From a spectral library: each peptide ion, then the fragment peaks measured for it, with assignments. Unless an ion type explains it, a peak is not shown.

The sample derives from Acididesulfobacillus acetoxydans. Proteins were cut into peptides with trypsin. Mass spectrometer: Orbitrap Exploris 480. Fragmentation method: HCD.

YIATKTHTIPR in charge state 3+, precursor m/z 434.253
110.0715 11 Imm-H
136.0764 100 Imm-Y
175.1202 31 y1
185.1302 10 IA internal
249.1608 73 a2
272.1747 14 y2
277.1601 9 b2
385.2552 13 y3
402.2349 13 ATKT internal
426.7568 14 y7++
477.2859 24 y8++
486.3080 18 y4
503.7943 43 y9-H2O++
512.8020 78 y9++
569.3510 14 y10++
623.3632 31 y5
724.4123 46 y6
Certainty: high